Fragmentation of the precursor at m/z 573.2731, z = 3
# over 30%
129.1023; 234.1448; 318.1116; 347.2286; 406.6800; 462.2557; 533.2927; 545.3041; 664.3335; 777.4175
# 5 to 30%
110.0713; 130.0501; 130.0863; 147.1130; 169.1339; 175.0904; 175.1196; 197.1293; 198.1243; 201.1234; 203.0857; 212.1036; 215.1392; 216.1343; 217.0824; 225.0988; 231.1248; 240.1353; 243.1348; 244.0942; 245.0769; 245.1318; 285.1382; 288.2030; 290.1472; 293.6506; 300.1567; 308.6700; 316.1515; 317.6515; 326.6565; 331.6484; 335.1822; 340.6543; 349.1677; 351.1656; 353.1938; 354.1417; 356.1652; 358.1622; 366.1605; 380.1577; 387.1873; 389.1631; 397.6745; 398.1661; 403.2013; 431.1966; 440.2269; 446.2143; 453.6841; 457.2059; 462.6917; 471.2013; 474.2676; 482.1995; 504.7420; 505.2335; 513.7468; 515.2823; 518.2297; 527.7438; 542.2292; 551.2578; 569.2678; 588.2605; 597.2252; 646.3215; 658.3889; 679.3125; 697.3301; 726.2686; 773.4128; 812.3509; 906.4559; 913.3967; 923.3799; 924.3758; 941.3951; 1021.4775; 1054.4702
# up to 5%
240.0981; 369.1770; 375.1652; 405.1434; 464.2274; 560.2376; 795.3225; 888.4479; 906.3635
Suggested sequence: SKHSEQDELMADISK
Reliability: 75%
Also possible: SKHSEQN[+0.9840]ELMADISK (confidence 10%)
Different peptides fit this precursor.
Neutral mass: 1716.797 Da
What each peak is, taking the likeliest candidate: {"110.07": "H immonium", "129.10": "y1-H2O", "130.09": "y1-NH3", "147.11": "y1", "175.09": "MA-CO internal", "198.12": "b2-H2O", "201.12": "IS internal", "203.09": "MA internal", "212.10": "b4-NH3++", "215.14": "EL-CO internal", "216.13": "b2", "217.08": "SE internal", "225.10": "HS internal", "234.14": "y2", "243.13": "EL internal", "244.09": "QD internal", "245.08": "DE internal", "245.13": "LM internal", "285.14": "b5++", "300.16": "ADI internal", "316.15": "DIS internal", "318.11": "MAD internal", "335.18": "b3-H2O", "340.65": "b6-NH3++", "347.23": "y3", "349.17": "b6++", "353.19": "b3", "354.14": "HSE internal", "358.16": "DEL internal", "387.19": "ADIS internal", "397.67": "b7-H2O++", "398.17": "b7-NH3++", "406.68": "b7++", "431.20": "LMAD internal", "440.23": "b4", "462.26": "y4", "462.69": "b8-NH3++", "471.20": "b8++", "482.20": "HSEQ internal", "515.28": "y5-H2O", "527.74": "b9++", "533.29": "y5", "551.26": "b5-H2O", "569.27": "b5", "646.32": "y6-H2O", "664.33": "y6", "679.31": "b6-H2O", "697.33": "b6", "777.42": "y7", "795.32": "b7-NH3", "812.35": "b7", "888.45": "y8-H2O", "906.46": "y8", "913.40": "a8", "923.38": "b8-H2O", "924.38": "b8-NH3", "941.40": "b8", "1021.48": "y9", "1054.47": "b9"}

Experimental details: Species sampled: Homo sapiens. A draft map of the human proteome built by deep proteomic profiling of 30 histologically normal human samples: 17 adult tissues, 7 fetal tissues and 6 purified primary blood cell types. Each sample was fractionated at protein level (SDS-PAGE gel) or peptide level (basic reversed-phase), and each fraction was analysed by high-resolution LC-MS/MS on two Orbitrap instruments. Sample conditions: clinical group: histologically normal; time: adult; material: testis; extract: basic reversed-phase peptide fractionation; method: basic reversed-phase fractionation, LTQ Orbitrap Elite; fraction: 17. Digestion enzyme: trypsin. Precursor fragmentation: HCD.